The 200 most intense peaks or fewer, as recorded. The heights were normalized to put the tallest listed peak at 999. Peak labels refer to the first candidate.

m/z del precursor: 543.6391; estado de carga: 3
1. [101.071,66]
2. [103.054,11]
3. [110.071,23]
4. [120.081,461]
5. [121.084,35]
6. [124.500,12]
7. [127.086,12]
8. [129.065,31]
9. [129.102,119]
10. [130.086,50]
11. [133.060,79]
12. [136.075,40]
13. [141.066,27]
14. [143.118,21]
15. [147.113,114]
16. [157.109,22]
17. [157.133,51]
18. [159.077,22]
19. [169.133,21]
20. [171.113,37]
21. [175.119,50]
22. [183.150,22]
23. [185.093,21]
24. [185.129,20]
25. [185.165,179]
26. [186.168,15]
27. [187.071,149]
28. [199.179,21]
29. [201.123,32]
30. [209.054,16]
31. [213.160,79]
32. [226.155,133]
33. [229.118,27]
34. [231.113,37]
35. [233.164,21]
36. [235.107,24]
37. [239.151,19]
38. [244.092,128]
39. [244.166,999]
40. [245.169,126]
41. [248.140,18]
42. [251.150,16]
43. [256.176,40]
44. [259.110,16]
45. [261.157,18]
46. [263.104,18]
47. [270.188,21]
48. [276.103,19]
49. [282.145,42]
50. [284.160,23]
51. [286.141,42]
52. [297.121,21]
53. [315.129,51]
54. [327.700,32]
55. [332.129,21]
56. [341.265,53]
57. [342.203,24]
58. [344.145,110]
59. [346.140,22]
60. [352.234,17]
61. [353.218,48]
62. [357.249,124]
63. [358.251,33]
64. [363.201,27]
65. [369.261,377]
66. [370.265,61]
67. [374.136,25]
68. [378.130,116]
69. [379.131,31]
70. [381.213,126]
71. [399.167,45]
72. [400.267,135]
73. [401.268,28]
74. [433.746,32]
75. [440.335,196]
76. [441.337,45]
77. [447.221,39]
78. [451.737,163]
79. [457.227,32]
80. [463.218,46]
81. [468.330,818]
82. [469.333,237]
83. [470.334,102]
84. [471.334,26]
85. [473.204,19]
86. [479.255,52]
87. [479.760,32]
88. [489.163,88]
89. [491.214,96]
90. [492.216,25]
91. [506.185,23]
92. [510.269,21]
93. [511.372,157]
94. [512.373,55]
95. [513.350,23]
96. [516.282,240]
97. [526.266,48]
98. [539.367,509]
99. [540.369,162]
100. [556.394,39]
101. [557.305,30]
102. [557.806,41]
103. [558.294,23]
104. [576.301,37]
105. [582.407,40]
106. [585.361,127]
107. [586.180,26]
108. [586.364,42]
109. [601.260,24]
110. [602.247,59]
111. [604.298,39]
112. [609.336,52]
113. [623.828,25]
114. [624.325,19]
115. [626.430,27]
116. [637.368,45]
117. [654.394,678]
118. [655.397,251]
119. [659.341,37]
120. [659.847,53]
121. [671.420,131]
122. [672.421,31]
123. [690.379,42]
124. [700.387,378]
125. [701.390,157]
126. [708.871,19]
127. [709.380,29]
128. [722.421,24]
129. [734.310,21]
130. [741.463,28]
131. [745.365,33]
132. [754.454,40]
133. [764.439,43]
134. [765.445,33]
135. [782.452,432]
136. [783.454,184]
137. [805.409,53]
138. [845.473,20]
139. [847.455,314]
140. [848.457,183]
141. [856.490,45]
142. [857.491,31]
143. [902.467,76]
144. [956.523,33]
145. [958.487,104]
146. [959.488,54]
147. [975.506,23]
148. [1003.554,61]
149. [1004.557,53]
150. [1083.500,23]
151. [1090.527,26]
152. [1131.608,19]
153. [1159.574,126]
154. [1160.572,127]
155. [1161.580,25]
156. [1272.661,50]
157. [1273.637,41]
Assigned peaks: y2 = 244.166, b4 = 468.330, b6 = 654.394, b5 = 539.367, b2-NH3²⁺ = 120.081, b7 = 782.452, y6 = 700.387, b3 = 369.261, y7 = 847.455, b6 M+1 = 655.397, b4 M+1 = 469.333, a4 = 440.335, b7 M+1 = 783.454, y7 M+1 = 848.457, internal VL-CO = 185.165, b5 M+1 = 540.369, y6 M+1 = 701.390, a5 = 511.372, internal AD = 187.071, b4-NH3²⁺ = 226.155, internal DQ = 244.092, y5 = 585.361, b10 M+1 = 1160.572, y2 M+1 = 245.169, b10 = 1159.574, y3 = 357.249, y1-H2O = 129.102, internal FDD = 378.130, y1 = 147.113, internal DDL = 344.145, y8-NH3 = 958.487, b4 M+2 = 470.334, internal FDDL = 491.214, internal VL = 213.160, immonium Q = 101.071, b3 M+1 = 370.265, a5 M+1 = 512.373, y8-NH3 M+1 = 959.488, a3 = 341.265, y8-H2O²⁺ = 479.255, internal ADQ = 315.129, b11 = 1272.661, y1-NH3 = 130.086, b6-NH3 = 637.368, a4 M+1 = 441.337, b7-H2O = 764.439, internal VAD = 286.141, y5 M+1 = 586.364, a7 = 754.454, b2 = 256.176, internal VA = 171.113, b7-H2O M+1 = 765.445, y3 M+1 = 358.251, y8-H2O²⁺ M+1 = 479.760, internal DL-CO = 201.123, internal DDLL = 457.227, b6²⁺ = 327.700, internal FDD M+1 = 379.131, internal DL = 229.118, b4 M+3 = 471.334, b10 M+2 = 1161.580, internal FDDL M+1 = 492.216, internal DLL = 342.203, internal FD-CO = 235.107, y8 = 975.506, internal DQFD = 506.185, internal AD-CO = 159.077, b5²⁺ = 270.188, internal VA-CO = 143.118, b2-NH3 = 239.151, internal FD = 263.104, b3-NH3 = 352.234, internal VL-CO M+1 = 186.168
Possible peptides: {"RVLVADQFDDLLPK": "99%"}
Mods: none
Chemical formula: C74H121N19O22
Bonds covered: 12 of 13
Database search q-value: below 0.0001

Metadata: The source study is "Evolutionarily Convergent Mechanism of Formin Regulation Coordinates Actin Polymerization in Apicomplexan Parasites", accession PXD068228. The biological material was derived from Toxoplasma gondii ME49. Proteolysis was carried out with trypsin. Spectra from Orbitrap Eclipse.